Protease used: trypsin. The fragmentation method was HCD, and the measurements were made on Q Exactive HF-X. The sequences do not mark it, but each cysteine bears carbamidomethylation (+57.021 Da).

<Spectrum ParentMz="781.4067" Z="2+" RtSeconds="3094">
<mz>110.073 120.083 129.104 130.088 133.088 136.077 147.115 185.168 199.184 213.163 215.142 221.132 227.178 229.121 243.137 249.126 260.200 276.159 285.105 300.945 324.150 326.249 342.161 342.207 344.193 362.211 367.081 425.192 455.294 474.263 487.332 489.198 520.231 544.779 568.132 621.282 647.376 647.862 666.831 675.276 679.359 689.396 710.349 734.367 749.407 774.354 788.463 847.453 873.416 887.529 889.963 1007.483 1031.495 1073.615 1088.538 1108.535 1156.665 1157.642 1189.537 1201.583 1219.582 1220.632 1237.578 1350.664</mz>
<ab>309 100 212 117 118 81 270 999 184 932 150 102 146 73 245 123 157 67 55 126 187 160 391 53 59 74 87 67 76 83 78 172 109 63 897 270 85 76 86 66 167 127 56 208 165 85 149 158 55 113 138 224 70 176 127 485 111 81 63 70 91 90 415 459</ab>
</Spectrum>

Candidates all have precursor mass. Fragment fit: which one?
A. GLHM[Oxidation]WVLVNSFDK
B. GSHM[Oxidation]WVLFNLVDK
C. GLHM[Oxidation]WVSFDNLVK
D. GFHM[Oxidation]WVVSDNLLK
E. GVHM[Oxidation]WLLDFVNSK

Candidate D.

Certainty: 99%
Fragment annotation:
110.073  imm. H
120.083  imm. F
129.104  y1-H2O
130.088  y1-NH3
147.115  y1
260.200  y2
324.150  b3-H2O
342.161  b3
487.332  y4
489.198  b4
675.276  b5
679.359  y11²⁺
689.396  y6
710.349  b6-CH4SO
749.407  p-CH4SO²⁺
774.354  b6
788.463  y7
873.416  b7
887.529  y8
1073.615  y9
1189.537  b10